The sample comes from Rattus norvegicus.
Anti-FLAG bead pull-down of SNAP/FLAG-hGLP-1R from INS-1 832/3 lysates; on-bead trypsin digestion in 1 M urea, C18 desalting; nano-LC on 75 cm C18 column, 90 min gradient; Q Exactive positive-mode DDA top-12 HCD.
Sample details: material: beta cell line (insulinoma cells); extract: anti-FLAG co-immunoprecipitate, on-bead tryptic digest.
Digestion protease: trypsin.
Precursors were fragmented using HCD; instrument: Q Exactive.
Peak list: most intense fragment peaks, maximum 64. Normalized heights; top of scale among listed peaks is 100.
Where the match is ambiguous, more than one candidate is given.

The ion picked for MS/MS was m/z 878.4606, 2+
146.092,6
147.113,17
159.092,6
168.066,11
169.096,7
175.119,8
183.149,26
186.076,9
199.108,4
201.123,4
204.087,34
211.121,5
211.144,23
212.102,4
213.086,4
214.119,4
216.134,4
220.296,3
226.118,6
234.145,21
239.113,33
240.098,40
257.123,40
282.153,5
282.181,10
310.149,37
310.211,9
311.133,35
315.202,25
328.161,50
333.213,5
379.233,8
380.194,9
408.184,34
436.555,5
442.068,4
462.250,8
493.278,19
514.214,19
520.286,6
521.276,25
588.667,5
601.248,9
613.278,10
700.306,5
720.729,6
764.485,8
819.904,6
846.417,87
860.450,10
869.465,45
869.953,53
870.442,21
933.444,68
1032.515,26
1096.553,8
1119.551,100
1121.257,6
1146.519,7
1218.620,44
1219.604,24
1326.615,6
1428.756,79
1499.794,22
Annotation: 147.113 y1; 234.145 y2; 333.213 y3; 462.250 y4; 846.417 y8; 933.444 y9; 1032.515 y10; 1119.551 y11; 1218.620 y12; 1428.756 y14; 1499.794 y15; 257.123 b2; 328.161 b3; 216.134 y2-H2O; 315.202 y3-H2O; 239.113 b2-H2O; 240.098 b2-NH3; 310.149 b3-H2O; 311.133 b3-NH3; 408.184 b4-NH3; 520.286 b5-H2O; 521.276 b5-NH3; 869.953 prec-NH3++; 169.096 internal AP; 183.149 internal PL-CO; 211.144 internal PL; 282.181 internal APL; 310.211 internal PLV; 514.214 internal PASEE; 613.278 internal PASEEV
Proposed peptide: QQAPLVSVSPASEEVSK
Confidence: almost certain, 99%
Alternatives: none
Share of listed intensity explained: 75%
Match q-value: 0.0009
Neutral mass: 1754.907 Da
Order not shown by the fragments: P4-L5, P10-E13